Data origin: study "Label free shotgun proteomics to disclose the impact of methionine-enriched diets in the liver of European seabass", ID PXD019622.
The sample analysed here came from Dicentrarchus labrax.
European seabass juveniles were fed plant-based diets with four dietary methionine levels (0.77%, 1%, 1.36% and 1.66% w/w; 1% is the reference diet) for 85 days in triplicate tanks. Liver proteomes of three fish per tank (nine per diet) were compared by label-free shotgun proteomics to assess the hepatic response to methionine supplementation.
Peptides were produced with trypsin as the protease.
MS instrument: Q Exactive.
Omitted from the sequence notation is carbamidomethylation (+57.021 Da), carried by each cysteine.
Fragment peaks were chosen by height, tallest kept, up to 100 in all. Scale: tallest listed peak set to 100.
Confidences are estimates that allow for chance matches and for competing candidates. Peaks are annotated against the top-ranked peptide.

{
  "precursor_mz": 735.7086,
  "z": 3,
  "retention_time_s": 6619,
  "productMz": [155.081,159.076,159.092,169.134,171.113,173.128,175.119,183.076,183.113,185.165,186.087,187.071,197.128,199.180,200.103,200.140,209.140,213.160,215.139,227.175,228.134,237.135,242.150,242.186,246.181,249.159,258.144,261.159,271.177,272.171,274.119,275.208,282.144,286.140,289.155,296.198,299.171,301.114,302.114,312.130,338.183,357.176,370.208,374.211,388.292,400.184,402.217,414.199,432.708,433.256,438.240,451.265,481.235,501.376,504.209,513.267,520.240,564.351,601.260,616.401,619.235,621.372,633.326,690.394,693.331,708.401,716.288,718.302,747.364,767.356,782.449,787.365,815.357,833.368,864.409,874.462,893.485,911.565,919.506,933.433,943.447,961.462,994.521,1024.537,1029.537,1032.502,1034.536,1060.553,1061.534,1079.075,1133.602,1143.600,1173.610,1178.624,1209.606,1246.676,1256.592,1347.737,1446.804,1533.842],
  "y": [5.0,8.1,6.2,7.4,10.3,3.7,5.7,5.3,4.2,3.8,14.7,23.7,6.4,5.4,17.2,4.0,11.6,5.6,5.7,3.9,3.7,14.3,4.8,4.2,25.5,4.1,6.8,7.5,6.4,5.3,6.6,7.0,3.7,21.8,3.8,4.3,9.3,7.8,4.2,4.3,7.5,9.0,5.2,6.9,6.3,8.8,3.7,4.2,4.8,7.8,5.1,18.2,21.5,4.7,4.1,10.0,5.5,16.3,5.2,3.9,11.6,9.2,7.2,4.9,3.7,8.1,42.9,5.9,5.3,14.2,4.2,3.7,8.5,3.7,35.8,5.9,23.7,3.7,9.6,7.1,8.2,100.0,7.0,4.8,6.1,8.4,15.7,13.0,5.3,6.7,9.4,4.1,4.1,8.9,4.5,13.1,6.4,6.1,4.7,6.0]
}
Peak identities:
246.181  y2
767.356  y7
864.409  y8
432.708  y8^2+
961.462  y9
481.235  y9^2+
1173.610  y11
187.071  b2
286.140  b3
357.176  b4
520.240  b5
633.326  b6
933.433  b9
1032.502  b10
943.447  y9-H2O
787.365  b8-H2O
159.076  a2
258.144  a3
301.114  internal-DGQ
400.184  internal-DGQV
414.199  internal-IDGQ
504.209  internal-PGYGE
601.260  internal-PPGYGE
619.235  internal-PGYGED
Peptide: GEVAYIDGQVLVPPGYGEDVK
Probability correct: 0.99
Next best: none in contention
PTMs: none | Elemental formula: C100H153N23O33 | Mass error: +1.7 ppm | Intensity explained: 38% | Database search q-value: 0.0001 | Taxon: Dicentrarchus labrax | Residues the ladder does not order: G1-E2, D7-Q9, L11-V12, G15-D19, V20-K21
Further peaks fit a co-eluting peptide: HVTIIGSGQMGAGIAQVAASTGHSVTLVDTSDDILKK, 5+, precursor 736.39. Ions: b2 237.135, y2 275.208, b3 338.183, y3 388.292, b4 451.265, y4 501.376, b5 564.351, y5 616.401, b6 621.372, b7 708.401, b9 893.485, y8 919.506, y9 1034.536, y10 1133.602, b13 1209.606, y12 1347.737, y13 1446.804, y14 1533.842